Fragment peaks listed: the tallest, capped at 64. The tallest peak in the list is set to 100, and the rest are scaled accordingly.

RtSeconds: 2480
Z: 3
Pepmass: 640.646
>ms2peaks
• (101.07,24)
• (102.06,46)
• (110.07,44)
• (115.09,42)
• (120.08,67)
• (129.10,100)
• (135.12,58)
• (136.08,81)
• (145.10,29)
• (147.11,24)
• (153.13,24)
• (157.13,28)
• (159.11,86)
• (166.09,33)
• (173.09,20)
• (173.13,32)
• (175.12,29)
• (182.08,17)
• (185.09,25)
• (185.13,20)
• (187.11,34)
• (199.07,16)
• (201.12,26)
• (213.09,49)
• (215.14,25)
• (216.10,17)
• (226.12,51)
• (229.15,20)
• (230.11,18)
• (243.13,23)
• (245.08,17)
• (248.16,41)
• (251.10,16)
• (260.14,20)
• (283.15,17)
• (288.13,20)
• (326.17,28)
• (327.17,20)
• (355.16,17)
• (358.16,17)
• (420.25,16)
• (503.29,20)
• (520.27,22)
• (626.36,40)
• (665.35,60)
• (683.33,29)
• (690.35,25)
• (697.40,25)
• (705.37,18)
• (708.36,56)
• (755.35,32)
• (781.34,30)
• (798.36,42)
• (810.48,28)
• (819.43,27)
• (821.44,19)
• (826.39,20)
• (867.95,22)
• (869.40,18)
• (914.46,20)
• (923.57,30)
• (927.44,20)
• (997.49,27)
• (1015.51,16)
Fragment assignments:
m/z 147.11: y1 +K
m/z 248.16: y2 +T
m/z 520.27: y4 +DR[Deamidated]
m/z 683.33: y5 +Y
m/z 798.36: y6 +D
m/z 869.40: y7 +A
m/z 708.36: b6
m/z 821.44: b7 +L
m/z 129.10: y1-18
m/z 781.34: y6-17
m/z 226.12: b2-18
m/z 690.35: b6-18
m/z 102.06: imm(E)
m/z 136.08: imm(Y)
Potential peptides:
1. DKYTTVLETADYDR[Deamidated]TK (90%)
Modifications: citrullination on R14; Elemental formula: C83H130N20O32; Theoretical neutral mass: 1918.9160 Da; Explained intensity: 29%; From protein: Nebulin (Neb, A0A571BF58); Protein positions: 5402-5417; Precursor neutral mass: 1918.916 Da

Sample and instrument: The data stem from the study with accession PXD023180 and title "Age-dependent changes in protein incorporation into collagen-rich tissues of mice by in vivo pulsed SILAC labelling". The sample comes from Mus musculus. Conditions of this sample: treatment: pulsed SILAC heavy lysine diet. The enzyme used for digestion was trypsin. Fragmentation = HCD.